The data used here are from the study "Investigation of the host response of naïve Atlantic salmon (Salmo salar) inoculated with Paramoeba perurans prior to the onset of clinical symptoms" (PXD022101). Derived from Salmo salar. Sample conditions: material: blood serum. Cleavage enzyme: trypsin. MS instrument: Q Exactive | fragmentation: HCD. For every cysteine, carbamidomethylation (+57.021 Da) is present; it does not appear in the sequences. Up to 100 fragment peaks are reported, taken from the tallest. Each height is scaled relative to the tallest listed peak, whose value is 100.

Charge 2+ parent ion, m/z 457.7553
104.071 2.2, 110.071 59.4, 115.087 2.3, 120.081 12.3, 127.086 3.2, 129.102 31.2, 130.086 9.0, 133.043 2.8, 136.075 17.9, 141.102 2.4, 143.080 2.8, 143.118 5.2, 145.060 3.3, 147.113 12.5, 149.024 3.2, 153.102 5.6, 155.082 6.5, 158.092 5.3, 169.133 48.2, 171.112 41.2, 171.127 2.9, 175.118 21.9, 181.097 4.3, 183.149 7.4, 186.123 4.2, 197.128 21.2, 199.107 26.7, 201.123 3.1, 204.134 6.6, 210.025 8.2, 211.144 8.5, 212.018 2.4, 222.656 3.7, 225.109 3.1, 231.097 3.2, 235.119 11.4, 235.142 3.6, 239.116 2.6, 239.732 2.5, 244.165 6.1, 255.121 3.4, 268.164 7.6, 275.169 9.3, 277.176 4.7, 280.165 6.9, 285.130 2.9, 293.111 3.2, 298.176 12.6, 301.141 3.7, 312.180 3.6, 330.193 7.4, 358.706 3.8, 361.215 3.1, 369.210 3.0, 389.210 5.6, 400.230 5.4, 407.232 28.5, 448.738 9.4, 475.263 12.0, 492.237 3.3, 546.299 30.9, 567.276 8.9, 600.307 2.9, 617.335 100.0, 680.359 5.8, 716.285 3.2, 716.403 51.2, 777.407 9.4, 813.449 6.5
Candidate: TPVAANSVR [near certain]
Modified residues: none | Formula: C38H67N13O13 | Calculated monoisotopic mass: 913.4981 Da | Error: -2.3 ppm | Cleavages seen: 7 of 8 | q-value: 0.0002 | Taxon: Salmo salar
Peak assignments: 115.087: AA-CO internal, 143.080: AA internal, 158.092: y1-NH3, 169.133: PV-CO internal, 171.112: a2, 175.118: y1, 181.097: b2-H2O, 197.128: PV internal, 199.107: b2, 268.164: PVA internal, 280.165: b3-H2O, 298.176: b3, 358.706: y7++, 361.215: y3, 369.210: b4, 407.232: y8++, 475.263: y4, 546.299: y5, 600.307: y6-NH3, 617.335: y6, 716.403: y7, 813.449: y8
Another precursor seems to contribute: HPLYEAGK, 2+, precursor 457.74. Ions: 147.113: y1, 204.134: y2, 235.119: b2, 275.169: y3, 567.276: y5, 680.359: y6, 777.407: y7